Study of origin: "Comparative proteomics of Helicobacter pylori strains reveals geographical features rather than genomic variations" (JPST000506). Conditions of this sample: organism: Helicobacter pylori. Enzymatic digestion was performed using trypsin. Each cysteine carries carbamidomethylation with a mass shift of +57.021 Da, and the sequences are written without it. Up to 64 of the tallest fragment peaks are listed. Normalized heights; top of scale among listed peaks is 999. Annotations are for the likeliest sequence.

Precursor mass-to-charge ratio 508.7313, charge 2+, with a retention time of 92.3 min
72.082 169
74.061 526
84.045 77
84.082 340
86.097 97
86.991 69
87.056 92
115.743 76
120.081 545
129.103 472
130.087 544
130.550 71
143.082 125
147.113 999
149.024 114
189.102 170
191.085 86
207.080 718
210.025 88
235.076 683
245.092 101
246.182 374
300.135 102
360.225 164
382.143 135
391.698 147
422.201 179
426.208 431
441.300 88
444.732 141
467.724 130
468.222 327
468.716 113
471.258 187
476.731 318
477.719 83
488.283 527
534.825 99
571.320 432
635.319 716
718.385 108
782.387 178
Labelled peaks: 72.082 is V immonium; 84.045 is Q-NH3 immonium; 84.082 is K-NH3 immonium; 87.056 is N immonium; 120.081 is F immonium; 129.103 is y1-H2O; 130.087 is y1-NH3; 147.113 is y1; 207.080 is a2; 235.076 is b2; 246.182 is y2; 360.225 is y3; 382.143 is b3; 391.698 is y6^2; 426.208 is y7-H2O^2; 471.258 is y4-NH3; 476.731 is p-CH4SO^2; 488.283 is y4; 571.320 is y5-CH4SO; 635.319 is y5; 718.385 is y6-CH4SO; 782.387 is y6
Rank 1: M(ox)SFM(ox)QNVK - 0.99
Modified residues: oxidation on M1 and oxidation on M4
Calculated monoisotopic mass: 1015.4467 Da
Mass error: +1.3 ppm
Matched intensity: 75%
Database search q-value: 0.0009
Stretches of unproven order: M1-S2